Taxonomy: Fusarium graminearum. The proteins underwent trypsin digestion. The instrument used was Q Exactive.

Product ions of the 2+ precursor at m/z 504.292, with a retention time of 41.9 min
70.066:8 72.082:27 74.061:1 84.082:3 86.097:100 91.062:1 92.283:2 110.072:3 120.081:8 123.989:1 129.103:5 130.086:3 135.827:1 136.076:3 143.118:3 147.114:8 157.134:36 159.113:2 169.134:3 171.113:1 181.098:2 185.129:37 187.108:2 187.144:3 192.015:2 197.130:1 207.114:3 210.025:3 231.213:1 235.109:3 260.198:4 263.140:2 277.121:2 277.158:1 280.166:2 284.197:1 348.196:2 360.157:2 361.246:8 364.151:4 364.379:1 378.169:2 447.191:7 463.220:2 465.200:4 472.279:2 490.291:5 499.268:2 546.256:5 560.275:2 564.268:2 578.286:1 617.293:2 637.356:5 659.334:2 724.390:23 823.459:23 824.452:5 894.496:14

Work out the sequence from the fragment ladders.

Precursor (2+) at m/z 504.292: neutral mass 1006.569 Da.

Start at 19.018 (water plus a proton) and follow the y series from the C-terminus:
y1 147.114: +128.096 = K
y2 260.198: +113.084 = L/I
y3 361.246: +101.048 = T
y4 490.291: +129.045 = E
y5 637.356: +147.065 = F
y6 724.390: +87.034 = S
y7 823.459: +99.069 = V
y8 894.496: +71.037 = A
How far from the last y ion to MH+? 113.08 = L/I

Start at 1.007 (a proton) and follow the b series from the N-terminus:
b2 185.129: +184.122 = a gap (could be A + L/I, in either order)
b3 284.197: +99.068 = V

The peptide in the match is IAVSFETIK, at 1006.570 Da by calculation. Caveat: nothing in these steps tells L from I.

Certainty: almost certain, 99%
Fragment matches: y1 (147.114), y2 (260.198), y3 (361.246), y4 (490.291), y5 (637.356), y6 (724.390), y7 (823.459), y8 (894.496), b2 (185.129), b3 (284.197), y1-H2O (129.103), y1-NH3 (130.086), y4-H2O (472.279), a2 (157.134), int. AV-CO (143.118), int. VS-CO (159.113), int. AV (171.113), int. VS (187.108), int. SF-CO (207.114), int. SF (235.109), int. FE (277.121), int. FET-H2O (360.157), int. SFE (364.151), int. FET (378.169), int. VSFE (463.220), int. SFET (465.200), imm V (72.082), imm T (74.061), imm K-NH3 (84.082), imm L/I (86.097), imm F (120.081)